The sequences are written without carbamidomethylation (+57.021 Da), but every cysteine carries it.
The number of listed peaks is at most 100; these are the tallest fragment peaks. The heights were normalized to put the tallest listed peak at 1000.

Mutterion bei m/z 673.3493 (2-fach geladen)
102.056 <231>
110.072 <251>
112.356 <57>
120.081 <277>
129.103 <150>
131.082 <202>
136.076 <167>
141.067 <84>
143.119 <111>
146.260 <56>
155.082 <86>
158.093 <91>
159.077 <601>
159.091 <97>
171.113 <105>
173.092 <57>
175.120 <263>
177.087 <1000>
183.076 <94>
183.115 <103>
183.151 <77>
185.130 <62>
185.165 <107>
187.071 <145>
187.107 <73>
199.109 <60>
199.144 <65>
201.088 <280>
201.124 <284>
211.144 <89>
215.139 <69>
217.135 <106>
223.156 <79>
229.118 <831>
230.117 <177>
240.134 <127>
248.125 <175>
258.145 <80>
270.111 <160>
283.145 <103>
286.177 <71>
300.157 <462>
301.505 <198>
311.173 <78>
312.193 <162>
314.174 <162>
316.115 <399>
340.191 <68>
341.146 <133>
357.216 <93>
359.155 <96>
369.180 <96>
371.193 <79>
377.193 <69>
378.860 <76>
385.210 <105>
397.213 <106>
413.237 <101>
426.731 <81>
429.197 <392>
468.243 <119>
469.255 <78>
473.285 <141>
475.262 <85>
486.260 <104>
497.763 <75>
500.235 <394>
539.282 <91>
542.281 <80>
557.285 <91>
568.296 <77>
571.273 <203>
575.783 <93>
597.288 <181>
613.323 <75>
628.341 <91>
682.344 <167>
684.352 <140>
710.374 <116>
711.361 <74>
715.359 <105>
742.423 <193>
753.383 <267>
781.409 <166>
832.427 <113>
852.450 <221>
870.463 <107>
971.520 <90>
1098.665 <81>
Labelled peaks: 177.087 -> y2 +SA, 248.125 -> y3 +A, 229.118 -> b2 +ID, 300.157 -> b3 +A, 429.197 -> b4 +E, 542.281 -> b5 +L, 613.323 -> b6 +A, 684.352 -> b7 +A, 870.463 -> b9 +SV, 159.077 -> y2-H2O, 230.117 -> y3-H2O, 359.155 -> y4-H2O, 557.285 -> y6-H2O, 715.359 -> y8-H2O, 753.383 -> b8-H2O, 852.450 -> b9-H2O, 201.124 -> a2, 240.134 -> internal ASV-H2O, 258.145 -> internal ASV, 286.177 -> internal SVV, 314.174 -> internal AEL, 316.115 -> internal DAE, 357.216 -> internal ASVV, 385.210 -> internal AELA, 102.056 -> imm. E
Peptide call: IDAELAASVVEASA [0.99]
Mods: none | Elemental formula: C57H96N14O23 | Monoisotopic mass: 1344.6773 Da | Bond coverage: 9 of 13 | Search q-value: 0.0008

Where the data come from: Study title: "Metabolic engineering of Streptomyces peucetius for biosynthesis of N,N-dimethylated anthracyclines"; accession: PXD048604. Sample organism: Streptomyces peucetius subsp. caesius. The peptides come from proteins digested with trypsin. Instrument: Q Exactive HF (fragmentation by HCD).